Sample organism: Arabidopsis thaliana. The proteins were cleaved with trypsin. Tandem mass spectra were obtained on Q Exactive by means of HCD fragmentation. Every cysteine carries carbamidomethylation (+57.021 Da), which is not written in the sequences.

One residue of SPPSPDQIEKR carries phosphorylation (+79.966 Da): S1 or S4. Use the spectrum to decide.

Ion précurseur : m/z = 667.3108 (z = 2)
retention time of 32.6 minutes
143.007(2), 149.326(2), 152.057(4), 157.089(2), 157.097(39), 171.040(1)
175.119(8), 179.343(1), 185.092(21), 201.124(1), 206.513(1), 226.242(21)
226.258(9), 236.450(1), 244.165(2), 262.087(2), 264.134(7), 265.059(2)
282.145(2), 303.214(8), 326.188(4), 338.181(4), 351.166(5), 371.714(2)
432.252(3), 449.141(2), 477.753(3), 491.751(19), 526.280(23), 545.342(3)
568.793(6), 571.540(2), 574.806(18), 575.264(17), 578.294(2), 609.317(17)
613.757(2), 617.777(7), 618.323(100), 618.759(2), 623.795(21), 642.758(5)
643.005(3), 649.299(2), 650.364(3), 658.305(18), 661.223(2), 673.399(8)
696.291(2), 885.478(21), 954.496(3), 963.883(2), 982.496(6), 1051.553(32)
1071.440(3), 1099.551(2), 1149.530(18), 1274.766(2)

Ion evidence (b(2) at 185.092, y(10)++ at 623.795 and y(9) at 1149.530) fits S4, not S1. The modification sits at S4, so the peptide is SPPS[+79.9663]PDQIEKR.

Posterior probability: 99%
Fragment ions:
- y(1), 175.119
- y(2), 303.214
- y(3), 432.252
- y(4), 545.342
- y(5), 673.399
- y(7), 885.478
- y(9), 1149.530
- y(9)++, 575.264
- y(10)++, 623.795
- b(2), 185.092
- b(3), 282.145
- b(4), 449.141
- b(6), 661.223
- y(8)-H3PO4, 954.496
- y(8)-H3PO4++, 477.753
- y(9)-H3PO4, 1051.553
- y(9)-H3PO4++, 526.280
- y(10)-H3PO4++, 574.806
- b(3)-H2O, 264.134
- b(4)-H3PO4, 351.166
- a(2), 157.097
- precursor-H3PO4++, 618.323
- precursor-H2O++, 658.305
- internal-PS[+79.9663], 265.059